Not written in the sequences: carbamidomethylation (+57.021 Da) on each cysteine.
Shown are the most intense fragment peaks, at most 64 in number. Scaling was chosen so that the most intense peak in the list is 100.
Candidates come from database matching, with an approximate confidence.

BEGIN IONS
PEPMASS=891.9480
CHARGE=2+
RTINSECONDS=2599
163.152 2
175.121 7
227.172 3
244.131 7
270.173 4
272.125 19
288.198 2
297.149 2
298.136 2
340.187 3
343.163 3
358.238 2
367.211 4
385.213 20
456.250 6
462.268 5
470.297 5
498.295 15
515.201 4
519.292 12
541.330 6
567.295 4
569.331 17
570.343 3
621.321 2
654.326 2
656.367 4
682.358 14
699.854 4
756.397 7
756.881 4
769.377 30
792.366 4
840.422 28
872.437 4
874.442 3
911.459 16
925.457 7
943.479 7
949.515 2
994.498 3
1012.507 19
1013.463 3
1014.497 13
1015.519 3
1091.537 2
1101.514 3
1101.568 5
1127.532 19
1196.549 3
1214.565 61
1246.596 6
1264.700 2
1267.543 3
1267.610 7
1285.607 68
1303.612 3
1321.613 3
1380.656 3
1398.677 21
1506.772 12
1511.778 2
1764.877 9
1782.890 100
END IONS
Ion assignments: y1 at 175.121; y4 at 462.268; y5 at 519.292; y6 at 682.358; y7 at 769.377; y8 at 840.422; y9 at 911.459; y10 at 1012.507; y11 at 1127.532; y12 at 1214.565; y13 at 1285.607; y14 at 1398.677; y14^2+ at 699.854; y15 at 1511.778; y15^2+ at 756.397; b3 at 272.125; b4 at 385.213; b5 at 498.295; b6 at 569.331; b7 at 656.367; b9 at 872.437; b10 at 943.479; b11 at 1014.497; b14 at 1321.613; y10-H2O at 994.498; y12-H2O at 1196.549; y13-H2O at 1267.610; y14-H2O at 1380.656; b10-H2O at 925.457; b13-H2O at 1246.596; b14-H2O at 1303.612; a3 at 244.131; a5 at 470.297; p at 1782.890
Rank 1: DGVLLASDTAASYGSTVR
P(correct): 0.99
Modifications: none
Formula: C75H123N21O29
Monoisotopic mass: 1781.8796 Da
Intensity explained: 84%
Cleavages seen: 13 of 17
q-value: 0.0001
Precursor neutral mass: 1781.881 Da
Residues whose order the peaks leave open: D1-V3, S15-V17

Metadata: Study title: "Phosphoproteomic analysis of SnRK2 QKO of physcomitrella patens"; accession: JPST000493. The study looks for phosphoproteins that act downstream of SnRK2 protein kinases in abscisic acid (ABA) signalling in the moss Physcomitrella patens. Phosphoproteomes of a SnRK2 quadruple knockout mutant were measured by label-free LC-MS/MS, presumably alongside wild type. Phosphopeptide analysis by LC-MS/MS on a TripleTOF 5600; identification with Mascot and label-free quantification with Skyline. Conditions of this sample: organism: Physcomitrella patens. Proteins were digested with trypsin. MS instrument: TripleTOF 5600.